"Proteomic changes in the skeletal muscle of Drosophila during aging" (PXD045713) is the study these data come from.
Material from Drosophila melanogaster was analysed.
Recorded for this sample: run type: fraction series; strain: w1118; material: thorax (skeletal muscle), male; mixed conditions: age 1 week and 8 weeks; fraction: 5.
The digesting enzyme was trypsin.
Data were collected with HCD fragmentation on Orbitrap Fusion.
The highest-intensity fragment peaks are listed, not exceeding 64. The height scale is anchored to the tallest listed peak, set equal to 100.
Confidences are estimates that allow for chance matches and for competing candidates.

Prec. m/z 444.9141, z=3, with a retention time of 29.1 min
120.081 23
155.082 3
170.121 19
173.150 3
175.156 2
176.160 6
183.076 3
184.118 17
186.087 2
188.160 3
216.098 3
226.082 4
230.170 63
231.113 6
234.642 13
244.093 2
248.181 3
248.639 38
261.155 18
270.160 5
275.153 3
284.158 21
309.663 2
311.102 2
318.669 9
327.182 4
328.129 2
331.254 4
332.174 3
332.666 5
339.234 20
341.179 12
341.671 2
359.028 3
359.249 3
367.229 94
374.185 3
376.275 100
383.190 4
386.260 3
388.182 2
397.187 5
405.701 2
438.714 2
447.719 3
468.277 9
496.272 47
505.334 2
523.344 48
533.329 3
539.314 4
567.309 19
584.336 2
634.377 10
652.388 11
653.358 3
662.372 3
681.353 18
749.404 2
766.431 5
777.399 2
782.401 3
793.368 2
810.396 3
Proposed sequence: [+229.1629]-HEANEFK[+229.1629]
Assignment confidence: very strong, 99%
Elemental formula: C54[13C]8H95N13[15N]2O17
Precursor mass error: -2.6 ppm
Share of listed intensity explained: 81%
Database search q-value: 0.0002
Species: Drosophila melanogaster
Peaks accounted for: {"F immonium": 120.081, "b1^2": 184.118, "internal AN": 186.087, "internal NE-CO": 216.098, "internal NE-H2O": 226.082, "intact tag": 230.170, "internal NE": 244.093, "b2^2": 248.639, "b3-H2O^2": 275.153, "b3^2": 284.158, "b4-H2O^2": 332.174, "b4-NH3^2": 332.666, "a1": 339.234, "b4^2": 341.179, "y1-NH3": 359.249, "b1": 367.229, "y1": 376.275, "b5-NH3^2": 397.187, "b5^2": 405.701, "a2": 468.277, "b2": 496.272, "y2-H2O": 505.334, "y2": 523.344, "a3": 539.314, "b3": 567.309, "y3-H2O": 634.377, "y3": 652.388, "a4": 653.358, "b4": 681.353, "y4-NH3": 749.404, "y4": 766.431, "a5": 782.401, "b5-NH3": 793.368, "b5": 810.396}